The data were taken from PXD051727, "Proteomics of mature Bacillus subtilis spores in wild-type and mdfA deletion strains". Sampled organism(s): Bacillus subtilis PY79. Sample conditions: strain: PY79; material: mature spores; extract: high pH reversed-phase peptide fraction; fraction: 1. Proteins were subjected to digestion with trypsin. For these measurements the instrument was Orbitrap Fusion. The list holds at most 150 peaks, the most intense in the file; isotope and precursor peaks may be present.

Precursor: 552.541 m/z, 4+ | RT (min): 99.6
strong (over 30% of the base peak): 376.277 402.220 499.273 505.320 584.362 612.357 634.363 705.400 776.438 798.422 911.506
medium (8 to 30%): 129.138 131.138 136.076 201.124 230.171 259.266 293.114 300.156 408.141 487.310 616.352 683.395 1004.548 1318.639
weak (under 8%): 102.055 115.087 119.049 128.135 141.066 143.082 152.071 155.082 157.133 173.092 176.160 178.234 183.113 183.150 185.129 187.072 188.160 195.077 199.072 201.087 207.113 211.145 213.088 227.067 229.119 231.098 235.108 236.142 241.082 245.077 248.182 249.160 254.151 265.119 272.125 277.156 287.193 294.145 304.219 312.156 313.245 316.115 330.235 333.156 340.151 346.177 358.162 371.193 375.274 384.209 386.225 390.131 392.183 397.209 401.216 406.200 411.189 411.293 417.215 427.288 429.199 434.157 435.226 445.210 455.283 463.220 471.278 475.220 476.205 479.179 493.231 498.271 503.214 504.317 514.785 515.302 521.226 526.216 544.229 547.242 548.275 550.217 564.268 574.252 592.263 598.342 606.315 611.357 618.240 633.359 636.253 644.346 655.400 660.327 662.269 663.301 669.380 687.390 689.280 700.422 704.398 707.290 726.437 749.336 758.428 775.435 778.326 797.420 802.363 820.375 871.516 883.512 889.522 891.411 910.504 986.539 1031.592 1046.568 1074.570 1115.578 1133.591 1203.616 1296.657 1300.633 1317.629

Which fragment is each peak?
102.055 immonium E, 115.087 internal AA-CO, 128.135 reporter, 129.138 reporter, 131.138 reporter, 136.076 immonium Y, 143.082 internal AA, 157.133 internal IA-CO, 173.092 internal AE-CO, 183.150 internal PI-CO, 185.129 internal IA, 187.072 internal AD, 201.087 internal AE, 201.124 internal DL-CO, 211.145 internal PI, 213.088 internal DP, 227.067 internal ED-H2O, 229.119 internal DL, 230.171 tag ion, 245.077 internal ED, 249.160 internal LY-CO, 265.119 internal YE-CO, 272.125 internal AAE, 277.156 internal LY, 287.193 b1, 293.114 internal YE, 300.156 internal IAD, 340.151 internal EDI-H2O, 358.162 internal EDI, 371.193 internal DIAA, 376.277 y1, 384.209 b2-H2O, 390.131 internal YED-H2O, 392.183 internal DLY, 397.209 internal DPIA, 402.220 b2, 406.200 internal LYE, 408.141 internal YED, 429.199 internal EDIA, 463.220 internal ADLY, 471.278 a3, 487.310 y2-H2O, 499.273 b3, 505.320 y2, 521.226 internal DLYE, 584.362 a4, 612.357 b4, 616.352 y3-H2O, 634.363 y3, 655.400 a5, 683.395 b5, 687.390 y4-H2O, 705.400 y4, 758.428 y5-H2O, 776.438 y5, 798.422 b6, 871.516 y6-H2O, 883.512 a7, 889.522 y6, 911.506 b7, 986.539 y7-H2O, 1004.548 y7, 1046.568 a8, 1074.570 b8, 1115.578 y8-H2O, 1133.591 y8, 1203.616 b9, 1296.657 y9, 1300.633 b10-H2O, 1318.639 b10

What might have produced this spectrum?
(+229.16)-GDPIADLYEDIAAEEK(+229.16)
Reliability: high, 99%

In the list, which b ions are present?
b1, b2, b3, b4, b5, b6, b7, b8, b9 and b10.

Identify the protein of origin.
Protein CotJC (cotJC, Q45538), residues 122 to 137.

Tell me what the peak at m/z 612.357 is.
The ion b4 gives the peak at m/z 612.357; it corresponds to the first 4 residues (GDPI), charge 1+.

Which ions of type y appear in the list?
y1, y2, y3, y4, y5, y6, y7, y8 and y9.